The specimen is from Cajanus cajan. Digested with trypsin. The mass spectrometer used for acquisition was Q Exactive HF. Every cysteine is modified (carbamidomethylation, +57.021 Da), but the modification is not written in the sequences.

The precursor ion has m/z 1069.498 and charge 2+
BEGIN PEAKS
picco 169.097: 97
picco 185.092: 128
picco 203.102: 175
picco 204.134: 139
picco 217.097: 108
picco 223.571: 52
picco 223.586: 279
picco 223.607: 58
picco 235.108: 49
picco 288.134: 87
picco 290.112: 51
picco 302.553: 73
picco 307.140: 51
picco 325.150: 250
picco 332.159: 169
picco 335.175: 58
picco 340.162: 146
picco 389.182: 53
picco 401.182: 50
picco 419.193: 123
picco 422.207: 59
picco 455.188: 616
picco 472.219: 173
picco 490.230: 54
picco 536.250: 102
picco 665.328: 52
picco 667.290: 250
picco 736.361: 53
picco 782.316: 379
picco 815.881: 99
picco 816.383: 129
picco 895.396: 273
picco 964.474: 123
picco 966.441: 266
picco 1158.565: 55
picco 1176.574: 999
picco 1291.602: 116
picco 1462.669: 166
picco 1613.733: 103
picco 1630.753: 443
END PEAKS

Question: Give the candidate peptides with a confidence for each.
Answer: TTFSAPAGNDPLALDMNSMGK
Probability correct: 99%

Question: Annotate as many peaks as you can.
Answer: 1176.574: y11, 455.188: int PAGND, 1630.753: y16, 782.316: y7, 895.396: y8, 966.441: y9, 667.290: y6, 203.102: b2, 332.159: b3-H2O, 1462.669: y14, 340.162: int PAGN, 204.134: y2, 816.383: y16(2+) M+1, 185.092: b2-H2O, 419.193: b4-H2O, 1291.602: y12, 217.097: int FS-H2O, 1613.733: y16-NH3, 536.250: y5, 815.881: y16(2+), 169.097: int AP, 422.207: y4, 335.175: y3, 1158.565: y11-H2O, 490.230: b5-H2O, 235.108: int FS

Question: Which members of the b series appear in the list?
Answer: b2.

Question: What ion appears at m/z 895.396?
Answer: m/z 895.396 is identified as y8, representing the last 8 residues (LDMNSMGK), charge 1+.

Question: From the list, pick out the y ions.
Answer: y2, y3, y4, y5, y6, y7, y8, y9, y11, y12, y14 and y16.